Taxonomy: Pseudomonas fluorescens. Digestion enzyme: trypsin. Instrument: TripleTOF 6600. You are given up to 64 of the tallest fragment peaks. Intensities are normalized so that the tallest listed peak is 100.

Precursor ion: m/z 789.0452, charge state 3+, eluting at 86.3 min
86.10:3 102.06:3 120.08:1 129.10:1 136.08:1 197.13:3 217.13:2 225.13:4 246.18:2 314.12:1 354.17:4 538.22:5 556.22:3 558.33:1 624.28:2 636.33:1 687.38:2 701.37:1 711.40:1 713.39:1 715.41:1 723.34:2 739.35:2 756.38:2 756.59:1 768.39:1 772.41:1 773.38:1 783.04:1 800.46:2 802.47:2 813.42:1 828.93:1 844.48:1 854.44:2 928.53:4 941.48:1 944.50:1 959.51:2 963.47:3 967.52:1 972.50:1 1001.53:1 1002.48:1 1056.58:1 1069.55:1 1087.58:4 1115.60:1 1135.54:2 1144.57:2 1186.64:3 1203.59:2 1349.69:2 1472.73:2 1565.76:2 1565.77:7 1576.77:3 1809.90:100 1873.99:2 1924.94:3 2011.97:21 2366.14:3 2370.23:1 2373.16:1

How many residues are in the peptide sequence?
Residue count: 21.

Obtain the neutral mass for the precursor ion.
Result 2364.114 Da; calc: (m/z − 1.00728) × 3.

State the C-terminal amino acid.
Lysine (K).

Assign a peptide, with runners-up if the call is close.
(-17.03)-QLESDPFSEYVQDNDKGAIVK
Posterior probability: 99%

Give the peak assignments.
86.10 Imm-L/I; 102.06 Imm-E; 120.08 Imm-F; 129.10 y1-H2O; 136.08 Imm-Y; 197.13 a2; 225.13 b2; 246.18 y2; 354.17 b3; 538.22 b5-H2O; 556.22 b5; 783.04 parent-H2O^3+; 844.48 y8; 959.51 y9; 1069.55 y10-H2O; 1087.58 y10; 1186.64 y11; 1349.69 y12; 1565.77 y14; 1809.90 y16; 1924.94 y17; 2011.97 y18